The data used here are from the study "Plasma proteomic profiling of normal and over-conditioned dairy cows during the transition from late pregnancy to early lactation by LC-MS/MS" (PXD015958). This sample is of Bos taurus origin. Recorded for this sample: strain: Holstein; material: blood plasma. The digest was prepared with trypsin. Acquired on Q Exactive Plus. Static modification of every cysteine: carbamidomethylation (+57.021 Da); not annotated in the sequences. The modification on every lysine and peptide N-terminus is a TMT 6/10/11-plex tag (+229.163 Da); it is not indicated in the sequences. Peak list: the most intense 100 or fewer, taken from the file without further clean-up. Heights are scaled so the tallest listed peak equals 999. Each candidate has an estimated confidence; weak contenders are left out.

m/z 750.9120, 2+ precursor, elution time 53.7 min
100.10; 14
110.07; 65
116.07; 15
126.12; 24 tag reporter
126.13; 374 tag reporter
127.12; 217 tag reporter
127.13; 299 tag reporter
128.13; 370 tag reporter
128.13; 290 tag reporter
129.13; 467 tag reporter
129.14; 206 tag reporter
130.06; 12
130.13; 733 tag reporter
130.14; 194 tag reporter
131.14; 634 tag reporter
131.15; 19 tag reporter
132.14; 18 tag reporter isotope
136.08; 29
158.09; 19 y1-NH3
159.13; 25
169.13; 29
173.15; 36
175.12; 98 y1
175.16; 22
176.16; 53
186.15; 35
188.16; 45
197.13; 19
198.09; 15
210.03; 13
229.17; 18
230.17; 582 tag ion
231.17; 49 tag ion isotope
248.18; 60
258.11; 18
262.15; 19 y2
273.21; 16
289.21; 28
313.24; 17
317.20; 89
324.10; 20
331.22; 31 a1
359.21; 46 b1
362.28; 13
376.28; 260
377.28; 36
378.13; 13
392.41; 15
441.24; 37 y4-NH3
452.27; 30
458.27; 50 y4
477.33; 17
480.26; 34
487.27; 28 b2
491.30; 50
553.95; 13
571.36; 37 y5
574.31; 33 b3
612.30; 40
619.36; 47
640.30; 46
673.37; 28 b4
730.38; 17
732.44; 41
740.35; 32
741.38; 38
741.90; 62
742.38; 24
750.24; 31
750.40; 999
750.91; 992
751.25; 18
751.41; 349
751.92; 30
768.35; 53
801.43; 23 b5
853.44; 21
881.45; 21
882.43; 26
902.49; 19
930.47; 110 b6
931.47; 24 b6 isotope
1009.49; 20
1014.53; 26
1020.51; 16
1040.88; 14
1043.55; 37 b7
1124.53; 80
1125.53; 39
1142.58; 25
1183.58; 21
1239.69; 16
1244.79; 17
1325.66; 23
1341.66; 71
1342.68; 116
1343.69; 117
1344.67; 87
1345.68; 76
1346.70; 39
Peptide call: EQSVQEIPVSR [confident]
PTMs: only the fixed ones; Formula: C61[13C]4H110N17[15N]O22; Calculated monoisotopic mass: 1499.8147 Da; Precursor error: -3.5 ppm; Bond coverage: 9 of 10; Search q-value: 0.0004; Species: Bos taurus